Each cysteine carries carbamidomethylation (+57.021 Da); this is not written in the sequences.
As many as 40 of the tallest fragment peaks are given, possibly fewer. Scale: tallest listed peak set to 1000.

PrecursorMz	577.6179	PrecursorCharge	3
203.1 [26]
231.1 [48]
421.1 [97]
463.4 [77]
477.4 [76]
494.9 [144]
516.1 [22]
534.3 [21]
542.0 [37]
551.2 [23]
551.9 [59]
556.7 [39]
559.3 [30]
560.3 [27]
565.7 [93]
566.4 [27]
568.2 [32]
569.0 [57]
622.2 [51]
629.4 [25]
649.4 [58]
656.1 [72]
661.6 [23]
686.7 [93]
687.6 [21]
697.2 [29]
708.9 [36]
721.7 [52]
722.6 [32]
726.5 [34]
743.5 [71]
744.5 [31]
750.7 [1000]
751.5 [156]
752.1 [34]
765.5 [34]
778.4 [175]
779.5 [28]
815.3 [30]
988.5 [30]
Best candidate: NSLSNLNPIEDIMDR
Confidence: very high
Not ruled out: none close
Formula: C71H119N21O27S | Calculated monoisotopic mass: 1729.8305 Da | Mass error: +0.8 ppm | Explained intensity: 33% | Backbone bonds with an ion: 8 of 14 | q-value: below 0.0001 | Neutral mass: 1729.832 Da | Order not fixed by the main ion series: N1-S2, S4-L6, P8-I9, M13-R15
Marked peaks:
m/z 421.1: y3 or b8^2
m/z 477.4: b9^2
m/z 494.9: y8^2
m/z 534.3: y4
m/z 542.0: b10^2
m/z 551.9: y9^2
m/z 629.4: b6
m/z 649.4: y5
m/z 656.1: b12^2
m/z 708.9: y12^2
m/z 743.5: b7
m/z 744.5: b7 isotope
m/z 765.5: y13^2
m/z 778.4: y6
m/z 779.5: y6 isotope
m/z 988.5: y8

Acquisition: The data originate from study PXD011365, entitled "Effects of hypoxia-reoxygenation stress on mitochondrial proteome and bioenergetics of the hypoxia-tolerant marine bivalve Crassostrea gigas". The specimen is from Magallana gigas. Recorded for this sample: material: gill mitochondria; extract: phosphoprotein-enriched mitochondrial proteins. Peptides were produced with trypsin as the protease. Fragment tolerance: 0.5 m/z.